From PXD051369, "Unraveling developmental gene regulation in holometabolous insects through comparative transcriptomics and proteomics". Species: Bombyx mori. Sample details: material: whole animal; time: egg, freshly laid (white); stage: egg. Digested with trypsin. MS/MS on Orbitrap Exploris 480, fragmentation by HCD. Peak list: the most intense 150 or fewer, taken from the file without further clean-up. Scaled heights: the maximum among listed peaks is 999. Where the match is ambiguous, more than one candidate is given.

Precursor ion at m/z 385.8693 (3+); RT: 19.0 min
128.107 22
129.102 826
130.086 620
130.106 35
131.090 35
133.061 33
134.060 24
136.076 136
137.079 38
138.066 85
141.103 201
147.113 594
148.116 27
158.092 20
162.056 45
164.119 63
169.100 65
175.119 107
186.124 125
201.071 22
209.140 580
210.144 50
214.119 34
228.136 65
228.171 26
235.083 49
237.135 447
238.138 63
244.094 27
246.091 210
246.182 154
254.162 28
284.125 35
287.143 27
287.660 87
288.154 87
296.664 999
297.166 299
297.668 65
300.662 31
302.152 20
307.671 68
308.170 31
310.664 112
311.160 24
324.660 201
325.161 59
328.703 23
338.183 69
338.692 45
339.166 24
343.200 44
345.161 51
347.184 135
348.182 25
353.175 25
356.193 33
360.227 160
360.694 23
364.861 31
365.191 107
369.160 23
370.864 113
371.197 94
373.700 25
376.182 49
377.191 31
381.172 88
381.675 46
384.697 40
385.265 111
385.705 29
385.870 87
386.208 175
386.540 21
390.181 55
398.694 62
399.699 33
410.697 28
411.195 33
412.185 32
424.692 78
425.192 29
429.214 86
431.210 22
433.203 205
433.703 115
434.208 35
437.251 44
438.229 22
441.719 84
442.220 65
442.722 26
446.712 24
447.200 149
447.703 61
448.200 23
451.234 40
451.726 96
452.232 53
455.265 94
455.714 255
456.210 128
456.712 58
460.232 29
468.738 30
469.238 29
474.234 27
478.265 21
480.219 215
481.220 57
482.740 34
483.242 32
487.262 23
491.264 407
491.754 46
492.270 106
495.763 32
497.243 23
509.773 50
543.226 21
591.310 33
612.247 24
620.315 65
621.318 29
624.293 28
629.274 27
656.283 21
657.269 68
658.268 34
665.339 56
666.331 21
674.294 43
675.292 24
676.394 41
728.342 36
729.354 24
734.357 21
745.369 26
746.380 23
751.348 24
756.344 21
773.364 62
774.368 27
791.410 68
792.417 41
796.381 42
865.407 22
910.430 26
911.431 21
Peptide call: HVQDK[Carbamidomethyl]MNVK
Est. probability: 90%
Other possibilities: none found
Elemental formula: C48H82N16O15S; Calculated monoisotopic mass: 1154.5866 Da; Matched intensity: 53%; Protein: Egg-specific protein (693022, Q17219); Location: 97-105; Neutral mass: 1154.586 Da; Residues whose order the peaks leave open: none
Identified fragments:
- 129.102: y(1)-18
- 130.086: y(1)-17
- 130.106: y(1)-18 iso1
- 131.090: y(1)-17 iso1
- 147.113: y(1)
- 148.116: y(1) iso1
- 186.124: int. NV-28
- 209.140: a(2)
- 210.144: a(2) iso1
- 214.119: int. NV
- 228.136: int. VQ
- 228.171: y(2)-18
- 237.135: b(2)
- 238.138: b(2) iso1
- 244.094: int. QD
- 246.091: int. MN
- 246.182: y(2)
- 324.660: b(5)-17(2+)
- 325.161: b(5)-17(2+) iso1
- 338.692: y(5)(2+)
- 343.200: y(3)-17
- 345.161: int. MNV
- 347.184: b(3)-18
- 360.227: y(3)
- 365.191: b(3)
- 385.870: prec(3+)
- 390.181: b(6)-17(2+)
- 398.694: b(6)(2+)
- 431.210: int. K[Carbamidomethyl]MN
- 446.712: b(7)-18(2+)
- 447.200: b(7)-17(2+)
- 447.703: b(7)-17(2+) iso1
- 451.234: y(7)-18(2+)
- 451.726: y(7)-17(2+)
- 452.232: y(7)-17(2+) iso1
- 455.714: b(7)(2+)
- 460.232: y(7)(2+)
- 474.234: y(4)-17
- 480.219: b(4)
- 481.220: b(4) iso1
- 491.264: y(4)
- 492.270: y(4) iso1
- 509.773: y(8)(2+)
- 665.339: b(5)
- 676.394: y(5)
- 791.410: y(6)
- 792.417: y(6) iso1
- 796.381: b(6)
- 910.430: b(7)
- 911.431: b(7) iso1